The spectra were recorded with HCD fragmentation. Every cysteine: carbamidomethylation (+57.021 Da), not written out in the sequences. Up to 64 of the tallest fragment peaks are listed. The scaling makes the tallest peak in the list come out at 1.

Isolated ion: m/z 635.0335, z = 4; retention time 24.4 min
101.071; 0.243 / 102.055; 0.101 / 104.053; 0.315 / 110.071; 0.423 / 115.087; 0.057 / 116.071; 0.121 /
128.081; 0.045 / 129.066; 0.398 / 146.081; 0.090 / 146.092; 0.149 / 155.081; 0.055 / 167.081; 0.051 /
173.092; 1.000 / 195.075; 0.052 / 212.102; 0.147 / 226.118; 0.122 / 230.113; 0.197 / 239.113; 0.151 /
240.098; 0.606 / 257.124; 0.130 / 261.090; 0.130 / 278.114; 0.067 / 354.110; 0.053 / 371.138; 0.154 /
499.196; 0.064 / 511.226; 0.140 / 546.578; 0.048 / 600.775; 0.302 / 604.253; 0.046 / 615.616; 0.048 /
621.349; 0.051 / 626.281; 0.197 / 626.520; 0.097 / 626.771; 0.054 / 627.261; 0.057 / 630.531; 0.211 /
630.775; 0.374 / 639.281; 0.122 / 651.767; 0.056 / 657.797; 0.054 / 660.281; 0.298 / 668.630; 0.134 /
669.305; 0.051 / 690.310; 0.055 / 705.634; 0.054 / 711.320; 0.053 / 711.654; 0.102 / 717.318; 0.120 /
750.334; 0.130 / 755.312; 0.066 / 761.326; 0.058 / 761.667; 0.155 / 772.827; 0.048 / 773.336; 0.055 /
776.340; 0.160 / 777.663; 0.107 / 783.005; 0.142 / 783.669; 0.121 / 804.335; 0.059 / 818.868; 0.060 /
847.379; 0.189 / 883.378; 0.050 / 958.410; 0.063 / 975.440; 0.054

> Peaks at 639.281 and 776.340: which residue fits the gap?
A difference of 137.059 is observed; it matches histidine (H), residue mass 137.059.

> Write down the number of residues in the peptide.
It has 23 residues.

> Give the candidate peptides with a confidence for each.
QQMEQQQHGQNPQQAHQHSGGPG
Reliability: 99%

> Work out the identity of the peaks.
a1+ at 101.071, imm. E at 102.055, imm. M at 104.053, imm. H at 110.071, y2-H2O+ at 155.081, y2+ at 173.092, y3-H2O+ at 212.102, internal-PQ at 226.118, y3+ at 230.113, b2-H2O+ at 239.113, b2-NH3+ at 240.098, b2+ at 257.124, internal-ME at 261.090, b3-NH3+ at 371.138, b4-H2O+ at 499.196, y6+ at 511.226, y12++ at 600.775, b5-H2O+ at 627.261, p-H2O++++ at 630.531, p-NH3++++ at 630.775, y7+ at 639.281, y13++ at 657.797, b11-H2O++ at 660.281, y20+++ at 717.318, y15++ at 750.334, b6-H2O+ at 755.312, b13-H2O++ at 772.827, b6+ at 773.336, y8+ at 776.340, y16++ at 818.868, y9+ at 847.379, b7-H2O+ at 883.378, y10-NH3+ at 958.410, y10+ at 975.440

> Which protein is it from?
SWI/SNF complex subunit SMARCC1 (SMARCC1, Q92922), residues 956 to 978.

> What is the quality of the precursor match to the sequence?
By calculation the m/z is 635.0325, which means an error of +1.5 ppm.